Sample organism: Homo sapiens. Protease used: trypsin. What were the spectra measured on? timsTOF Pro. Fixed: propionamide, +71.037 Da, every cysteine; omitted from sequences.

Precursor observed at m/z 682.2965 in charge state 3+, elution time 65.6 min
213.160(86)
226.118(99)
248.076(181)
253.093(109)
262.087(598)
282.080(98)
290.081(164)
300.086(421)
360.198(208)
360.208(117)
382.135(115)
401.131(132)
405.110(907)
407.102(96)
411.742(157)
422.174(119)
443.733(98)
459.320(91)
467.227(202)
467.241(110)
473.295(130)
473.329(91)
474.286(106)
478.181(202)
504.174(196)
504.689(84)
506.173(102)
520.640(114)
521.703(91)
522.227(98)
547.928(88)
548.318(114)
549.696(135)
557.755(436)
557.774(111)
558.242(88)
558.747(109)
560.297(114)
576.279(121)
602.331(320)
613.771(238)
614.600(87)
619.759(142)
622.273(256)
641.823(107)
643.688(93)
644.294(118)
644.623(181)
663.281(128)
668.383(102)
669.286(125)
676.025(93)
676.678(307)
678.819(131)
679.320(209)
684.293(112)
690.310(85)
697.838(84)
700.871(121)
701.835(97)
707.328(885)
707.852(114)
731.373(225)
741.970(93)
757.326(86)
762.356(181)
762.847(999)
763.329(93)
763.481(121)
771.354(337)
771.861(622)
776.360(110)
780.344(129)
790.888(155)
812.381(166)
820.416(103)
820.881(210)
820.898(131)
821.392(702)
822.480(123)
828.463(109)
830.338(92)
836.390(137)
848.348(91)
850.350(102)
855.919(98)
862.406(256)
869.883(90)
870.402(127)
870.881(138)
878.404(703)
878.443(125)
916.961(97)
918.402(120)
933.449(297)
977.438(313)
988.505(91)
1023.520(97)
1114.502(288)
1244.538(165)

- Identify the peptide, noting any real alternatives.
  DCDVQGLEHDMEEINAR
How sure: very strong, 99%

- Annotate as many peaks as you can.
  253.093 -> int. HD | 262.087 -> a2 | 290.081 -> b2 | 360.198 -> y3 | 382.135 -> int. EHD | 405.110 -> b3 | 504.174 -> b4 | 557.755 -> y9^2 | 602.331 -> y5 | 613.771 -> y10-17^2 | 622.273 -> y10^2 | 678.819 -> y11^2 | 679.320 -> y11^2+i | 707.328 -> y12^2 | 731.373 -> y6 | 762.356 -> y13-18^2 | 762.847 -> y13-17^2 | 771.354 -> y13^2 | 771.861 -> y13^2+i | 812.381 -> y14-17^2 | 820.881 -> y14^2 | 862.406 -> y7 | 869.883 -> y15-17^2 | 878.404 -> y15^2 | 977.438 -> y8 | 1114.502 -> y9